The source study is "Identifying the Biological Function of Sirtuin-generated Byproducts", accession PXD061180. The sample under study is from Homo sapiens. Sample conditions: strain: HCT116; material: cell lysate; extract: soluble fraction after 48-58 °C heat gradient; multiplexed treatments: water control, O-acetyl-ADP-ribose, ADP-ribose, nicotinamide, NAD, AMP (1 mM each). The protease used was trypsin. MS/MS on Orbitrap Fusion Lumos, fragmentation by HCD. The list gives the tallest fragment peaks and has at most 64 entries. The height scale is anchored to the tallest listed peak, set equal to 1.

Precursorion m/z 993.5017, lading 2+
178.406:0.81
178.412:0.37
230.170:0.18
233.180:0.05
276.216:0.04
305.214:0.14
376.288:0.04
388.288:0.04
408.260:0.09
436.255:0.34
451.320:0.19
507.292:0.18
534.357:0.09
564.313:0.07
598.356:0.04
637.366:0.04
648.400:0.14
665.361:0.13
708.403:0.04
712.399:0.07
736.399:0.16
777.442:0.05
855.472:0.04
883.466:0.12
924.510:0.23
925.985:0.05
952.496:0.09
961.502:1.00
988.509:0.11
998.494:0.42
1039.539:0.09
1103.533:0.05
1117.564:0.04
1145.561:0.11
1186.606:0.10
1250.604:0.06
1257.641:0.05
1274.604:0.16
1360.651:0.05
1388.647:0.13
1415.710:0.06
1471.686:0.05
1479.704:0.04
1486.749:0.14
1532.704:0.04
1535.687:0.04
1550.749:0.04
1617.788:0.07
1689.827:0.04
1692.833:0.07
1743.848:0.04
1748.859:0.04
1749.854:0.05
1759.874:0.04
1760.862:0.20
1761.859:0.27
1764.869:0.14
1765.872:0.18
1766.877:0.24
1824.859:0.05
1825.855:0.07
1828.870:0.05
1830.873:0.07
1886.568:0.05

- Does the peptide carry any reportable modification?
  Yes. To be listed: a TMTpro tag on the N-terminus, oxidation on M11 and a TMTpro tag on K12.

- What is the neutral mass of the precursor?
  1984.989 Da, found by subtracting 1.00728 from the m/z and multiplying the difference by 2.

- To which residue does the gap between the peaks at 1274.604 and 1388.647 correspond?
  Gap: 114.043 | Match: asparagine (N) | Residue mass: 114.043

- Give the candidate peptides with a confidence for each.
  [+304.2071]-MAGTAFDFENM[+15.9949]K[+304.2071]
Chance of being right: 99%

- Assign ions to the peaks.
  305.214 cleaved tag; 408.260 a1; 436.255 b1; 451.320 y1; 507.292 b2; 534.357 y2-CH4SO; 564.313 b3; 598.356 y2; 637.366 a4; 648.400 y3-CH4SO; 665.361 b4; 708.403 a5; 712.399 y3; 736.399 b5; 777.442 y4-CH4SO; 855.472 a6; 883.466 b6; 924.510 y5-CH4SO; 961.502 precursor-CH4SO 2+; 988.509 y5; 998.494 b7; 1039.539 y6-CH4SO; 1103.533 y6; 1117.564 a8; 1145.561 b8; 1186.606 y7-CH4SO; 1250.604 y7; 1257.641 y8-CH4SO; 1274.604 b9; 1360.651 a10; 1388.647 b10; 1415.710 y10-CH4SO; 1471.686 b11-CH4SO; 1479.704 y10; 1486.749 y11-CH4SO; 1535.687 b11; 1550.749 y11

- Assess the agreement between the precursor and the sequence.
  The expected m/z is 993.5015, making the error +0.2 ppm.

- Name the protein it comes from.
  Rab GDP dissociation inhibitor alpha (GDI1, P31150), residues 424 to 435.

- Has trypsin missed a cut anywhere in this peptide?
  No, none.

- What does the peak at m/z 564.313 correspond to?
  m/z 564.313 is due to b3, that is, the first 3 residues (MAG), charge 1+.